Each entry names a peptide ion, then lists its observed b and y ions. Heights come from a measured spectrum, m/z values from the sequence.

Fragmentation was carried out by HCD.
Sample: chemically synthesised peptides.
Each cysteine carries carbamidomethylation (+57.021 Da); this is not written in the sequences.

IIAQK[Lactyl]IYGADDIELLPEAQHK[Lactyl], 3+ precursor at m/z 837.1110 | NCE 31
110.0706: 7 = y1(2+)
219.1339: 7 = y1
227.1754: 31 = b2
298.2125: 9 = b3
356.1928: 1 = y2
370.2393: 2 = b6(2+)
391.1956: 20 = y6(2+)
426.2711: 11 = b4
447.7376: 2 = y7(2+)
451.7709: 2 = b7(2+)
480.2816: 1 = b8(2+)
504.2797: 6 = y8(2+)
515.8002: 1 = b9(2+)
568.8010: 5 = y9(2+)
573.3137: 2 = b10(2+)
626.3872: 21 = b5
684.3311: 8 = y5
687.3692: 1 = b12(2+)
739.4713: 9 = b6
781.3839: 100 = y6
885.9308: 5 = y15(2+)
894.4680: 27 = y7
902.5346: 10 = b7
942.4729: 5 = y16(2+)
959.5560: 1 = b8
1007.5520: 11 = y8
1013.5408: 1 = b18(2+)
1030.5931: 8 = b9
1042.5310: 3 = y17(2+)
1077.5701: 1 = b19(2+)
1136.5946: 18 = y9
1142.0789: 1 = y19(2+)
1198.6208: 1 = y20(2+)
1249.6787: 1 = y10
1260.6471: 7 = b11
1364.7056: 3 = y11
1479.7325: 1 = y12
1502.7737: 2 = b13
1607.7911: 2 = y14
1770.8545: 1 = y15
1883.9385: 2 = y16

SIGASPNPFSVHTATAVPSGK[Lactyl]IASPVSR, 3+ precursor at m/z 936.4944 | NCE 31
175.1190: 9 = y1
201.1234: 24 = b2
258.1448: 33 = b3
262.1510: 4 = y2
329.1819: 16 = b4
365.2163: 1 = y7(2+)
416.2140: 10 = b5
458.2722: 12 = y4
545.3042: 13 = y5
585.8275: 28 = y11(2+)
616.3413: 24 = y6
627.3097: 2 = b7
635.3617: 2 = y12(2+)
724.3624: 1 = b8
729.4254: 14 = y7
734.3650: 2 = b15(2+)
769.8835: 3 = b16(2+)
807.4465: 1 = y16(2+)
819.4177: 1 = b17(2+)
875.9760: 4 = y17(2+)
925.5101: 1 = y18(2+)
929.5414: 3 = y8
969.0262: 1 = y19(2+)
986.5629: 12 = y9
1057.5312: 1 = b11
1073.5950: 6 = y10
1091.0868: 6 = y21(2+)
1148.1083: 1 = y22(2+)
1170.6477: 100 = y11
1175.6055: 1 = b24(2+)
1196.6346: 21 = y23(2+)
1240.1506: 13 = y24(2+)
1269.7162: 5 = y12
1275.6692: 1 = y25(2+)
1304.1799: 8 = y26(2+)
1340.7533: 4 = y13
1366.6750: 1 = b14
1441.8009: 4 = y14
1512.8380: 6 = y15
1538.7598: 2 = b16
1613.8857: 6 = y16
1637.8282: 7 = b17
1750.9446: 2 = y17
1821.9130: 1 = b19

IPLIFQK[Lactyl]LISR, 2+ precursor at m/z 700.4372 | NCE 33
175.1190: 42 = y1
211.1441: 81 = b2
262.1510: 5 = y2
324.2282: 40 = b3
375.2350: 10 = y3
437.3122: 4 = b4
488.3191: 10 = y4
643.8952: 20 = y10(2+)
688.4352: 19 = y5
816.4938: 28 = y6
912.5553: 6 = b7
963.5622: 100 = y7
1076.6462: 76 = y8
1189.7303: 46 = y9
1286.7831: 19 = y10

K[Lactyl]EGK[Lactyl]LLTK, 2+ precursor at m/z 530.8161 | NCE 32
147.1128: 35 = y1
248.1605: 25 = y2
330.1660: 19 = b2
361.2445: 17 = y3
387.1874: 10 = b3
407.2395: 1 = b6(2+)
457.7633: 1 = b7(2+)
474.3286: 7 = y4
587.3035: 3 = b4
674.4447: 2 = y5
700.3876: 2 = b5
731.4662: 100 = y6
813.4716: 4 = b6
860.5088: 35 = y7
914.5193: 1 = b7

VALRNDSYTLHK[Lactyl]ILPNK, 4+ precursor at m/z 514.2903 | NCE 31
131.0815: 31 = y2(2+)
147.1128: 53 = y1
171.1128: 46 = b2
236.1499: 1 = y4(2+)
261.1557: 31 = y2
284.1969: 2 = b3
335.1876: 7 = b6(2+)
358.2085: 67 = y3
460.2352: 4 = b8(2+)
461.2794: 59 = y7(2+)
471.2926: 14 = y4
568.3453: 12 = y9(2+)
584.3766: 14 = y5
590.9881: 17 = y14(3+)
628.6828: 59 = y15(3+)
649.8770: 17 = y10(2+)
652.3618: 100 = y16(3+)
669.3679: 6 = b6
735.8886: 6 = b12(2+)
750.9065: 7 = y12(2+)
756.3999: 53 = b7
784.4927: 23 = y6
792.4307: 17 = b13(2+)
897.4991: 1 = b15(2+)
921.5516: 13 = y7
1020.5109: 2 = b9
1034.6357: 4 = y8
1133.5950: 1 = b10

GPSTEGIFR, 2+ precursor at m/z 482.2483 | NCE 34
155.0815: 36 = b2
175.1190: 77 = y1
242.1135: 11 = b3
311.1714: 3 = y5(2+)
322.1874: 13 = y2
435.2714: 6 = y3
453.7376: 6 = y8(2+)
492.2929: 57 = y4
621.3355: 40 = y5
722.3832: 52 = y6
809.4152: 100 = y7

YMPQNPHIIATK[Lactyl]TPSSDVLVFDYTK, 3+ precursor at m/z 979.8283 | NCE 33
147.1128: 19 = y1
248.1605: 31 = y2
295.1111: 17 = b2
411.2238: 23 = y3
526.2507: 24 = y4
673.3192: 61 = y5
685.8455: 22 = y12(2+)
731.3181: 4 = b6
736.3694: 5 = y13(2+)
772.3876: 33 = y6
868.3770: 7 = b7
876.4429: 4 = b15(2+)
885.4716: 44 = y7
981.4611: 16 = b8
984.5400: 19 = y8
1094.5452: 11 = b9
1099.5670: 17 = y9
1165.5823: 9 = b10
1186.5990: 29 = y10
1266.6300: 8 = b11
1273.6311: 29 = y11
1273.6605: 29 = y22(2+)
1322.1869: 7 = y23(2+)
1370.6838: 100 = y12
1471.7314: 23 = y13

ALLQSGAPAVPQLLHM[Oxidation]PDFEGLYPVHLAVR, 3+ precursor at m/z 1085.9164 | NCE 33
175.1190: 22 = y1
185.1284: 52 = b2
274.1874: 4 = y2
298.2125: 16 = b3
345.2245: 8 = y3
426.2711: 5 = b4
458.3085: 9 = y4
513.3031: 11 = b5
570.3246: 4 = b6
595.3674: 13 = y5
641.3617: 5 = b7
791.4886: 39 = y7
806.9277: 4 = y14(2+)
948.9749: 6 = y16(2+)
954.5519: 20 = y8
1005.5169: 4 = y17(2+)
1062.0590: 4 = y18(2+)
1124.6575: 31 = y10
1174.6146: 38 = y20(2+)
1224.1488: 4 = y21(2+)
1253.7001: 12 = y11
1308.1937: 23 = y23(2+)
1372.2230: 4 = y25(2+)
1400.7686: 32 = y12
1415.7391: 4 = y26(2+)
1612.8481: 100 = y14
1759.8835: 13 = y15
1896.9425: 10 = y16

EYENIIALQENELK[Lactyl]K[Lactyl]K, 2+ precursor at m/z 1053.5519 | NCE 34
147.1128: 44 = y1
293.1132: 41 = b2
347.2289: 73 = y2
422.1558: 18 = b3
536.1987: 20 = b4
547.3450: 63 = y3
649.2828: 49 = b5
660.4291: 41 = y4
903.5146: 23 = y6
1032.5571: 41 = y7
1160.6157: 38 = y8
1273.6998: 47 = y9
1344.7369: 100 = y10
1457.8210: 63 = y11

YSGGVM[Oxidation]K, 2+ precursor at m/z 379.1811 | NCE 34
147.1128: 47 = y1
251.1026: 100 = b2
294.1482: 43 = y2
365.1456: 43 = b4

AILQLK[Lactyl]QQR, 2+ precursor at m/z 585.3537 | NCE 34
175.1190: 34 = y1
185.1284: 50 = b2
298.2125: 10 = b3
303.1775: 14 = y2
426.2711: 9 = b4
431.2361: 28 = y3
493.2931: 6 = y7(2+)
631.3522: 56 = y4
744.4363: 100 = y5
872.4948: 79 = y6
985.5789: 69 = y7

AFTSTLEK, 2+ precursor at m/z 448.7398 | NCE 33
147.1128: 52 = y1
219.1128: 29 = b2
276.1554: 31 = y2
320.1605: 3 = b3
389.2395: 23 = y3
490.2871: 25 = y4
577.3192: 33 = y5
678.3668: 100 = y6
750.3668: 4 = b7
825.4352: 8 = y7